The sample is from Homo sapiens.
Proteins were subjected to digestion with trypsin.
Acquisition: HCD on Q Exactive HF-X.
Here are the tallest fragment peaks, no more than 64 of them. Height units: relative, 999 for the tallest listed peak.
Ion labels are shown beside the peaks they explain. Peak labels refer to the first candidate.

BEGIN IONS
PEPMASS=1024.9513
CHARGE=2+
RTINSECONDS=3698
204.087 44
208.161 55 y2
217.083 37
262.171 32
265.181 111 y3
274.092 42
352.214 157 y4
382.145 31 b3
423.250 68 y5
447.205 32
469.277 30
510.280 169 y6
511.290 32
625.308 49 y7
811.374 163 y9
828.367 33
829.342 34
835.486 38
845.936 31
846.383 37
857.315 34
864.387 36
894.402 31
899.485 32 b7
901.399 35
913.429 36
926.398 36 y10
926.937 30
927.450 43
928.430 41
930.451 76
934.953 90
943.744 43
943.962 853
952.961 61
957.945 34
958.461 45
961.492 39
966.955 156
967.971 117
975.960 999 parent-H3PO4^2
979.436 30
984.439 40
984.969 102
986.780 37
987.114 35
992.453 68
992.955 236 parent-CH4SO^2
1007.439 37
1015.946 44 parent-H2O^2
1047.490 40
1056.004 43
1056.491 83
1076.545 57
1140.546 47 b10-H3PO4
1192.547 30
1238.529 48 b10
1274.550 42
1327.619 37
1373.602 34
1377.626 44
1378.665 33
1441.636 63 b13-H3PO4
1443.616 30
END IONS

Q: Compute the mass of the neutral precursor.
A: Subtract 1.00728 from the m/z and multiply the result by 2: 2047.888 Da.

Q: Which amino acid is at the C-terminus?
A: Lysine, symbol K.

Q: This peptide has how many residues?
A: A total of 19 residues.

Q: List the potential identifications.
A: M(+15.99)SFEILR(+6.02)GS(+79.97)DGEDSASGGK(+4.03), 95%; alternatively M(+15.99)S(+79.97)FEILR(+6.02)GSDGEDSASGGK(+4.03), 5%

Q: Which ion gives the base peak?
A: m/z 975.960 is due to parent-H3PO4^2, that is, the whole peptide after loss of phosphoric acid.